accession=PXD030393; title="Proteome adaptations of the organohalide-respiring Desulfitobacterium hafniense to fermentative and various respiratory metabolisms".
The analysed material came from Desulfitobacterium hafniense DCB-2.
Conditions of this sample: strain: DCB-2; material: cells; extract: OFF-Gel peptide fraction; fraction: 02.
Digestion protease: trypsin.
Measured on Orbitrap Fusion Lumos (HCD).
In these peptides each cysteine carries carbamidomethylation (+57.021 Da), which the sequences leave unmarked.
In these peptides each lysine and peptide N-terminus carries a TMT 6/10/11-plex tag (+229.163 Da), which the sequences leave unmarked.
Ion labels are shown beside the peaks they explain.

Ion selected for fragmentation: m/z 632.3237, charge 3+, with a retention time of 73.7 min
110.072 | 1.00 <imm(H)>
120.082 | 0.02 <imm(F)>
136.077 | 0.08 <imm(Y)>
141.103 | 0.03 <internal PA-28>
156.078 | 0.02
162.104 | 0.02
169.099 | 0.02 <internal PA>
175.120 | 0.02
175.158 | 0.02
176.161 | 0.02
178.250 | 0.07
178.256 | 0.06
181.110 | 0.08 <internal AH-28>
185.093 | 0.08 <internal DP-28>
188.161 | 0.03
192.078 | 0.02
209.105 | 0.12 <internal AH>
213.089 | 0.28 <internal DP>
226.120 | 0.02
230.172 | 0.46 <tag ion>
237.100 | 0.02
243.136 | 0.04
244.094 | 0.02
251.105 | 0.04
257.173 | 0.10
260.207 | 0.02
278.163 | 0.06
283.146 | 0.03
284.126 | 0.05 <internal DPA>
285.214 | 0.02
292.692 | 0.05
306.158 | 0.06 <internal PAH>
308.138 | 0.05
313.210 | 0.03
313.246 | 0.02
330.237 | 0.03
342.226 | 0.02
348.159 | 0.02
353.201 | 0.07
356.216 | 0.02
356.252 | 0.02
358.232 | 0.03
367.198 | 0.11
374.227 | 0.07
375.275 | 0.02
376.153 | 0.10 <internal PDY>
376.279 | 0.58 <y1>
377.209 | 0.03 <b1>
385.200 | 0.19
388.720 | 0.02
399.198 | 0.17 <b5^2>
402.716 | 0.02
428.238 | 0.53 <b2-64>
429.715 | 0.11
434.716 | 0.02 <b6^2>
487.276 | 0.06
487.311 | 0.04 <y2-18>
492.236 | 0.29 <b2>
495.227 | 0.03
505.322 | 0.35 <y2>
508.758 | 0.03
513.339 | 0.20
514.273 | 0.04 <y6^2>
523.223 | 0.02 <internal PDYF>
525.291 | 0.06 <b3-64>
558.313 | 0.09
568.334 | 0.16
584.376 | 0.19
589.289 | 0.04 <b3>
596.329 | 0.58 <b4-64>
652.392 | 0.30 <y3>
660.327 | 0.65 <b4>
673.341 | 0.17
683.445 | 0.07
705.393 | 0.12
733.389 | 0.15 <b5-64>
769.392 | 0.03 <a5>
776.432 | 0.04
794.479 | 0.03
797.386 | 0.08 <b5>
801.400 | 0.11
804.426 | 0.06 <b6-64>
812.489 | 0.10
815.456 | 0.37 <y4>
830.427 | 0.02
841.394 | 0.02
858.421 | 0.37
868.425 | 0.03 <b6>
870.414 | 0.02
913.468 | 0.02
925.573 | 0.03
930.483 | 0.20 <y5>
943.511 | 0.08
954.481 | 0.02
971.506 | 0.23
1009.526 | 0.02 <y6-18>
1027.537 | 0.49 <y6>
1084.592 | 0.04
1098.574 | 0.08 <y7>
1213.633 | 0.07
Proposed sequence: M(+15.99)DPAHAPDYFEK - very strong, 99%
Modified residues: oxidation on M1 | Mass error: +8.2 ppm | Explained intensity: 66% | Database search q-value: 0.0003 | Taxon: Desulfitobacterium hafniense | Order not shown by the fragments: none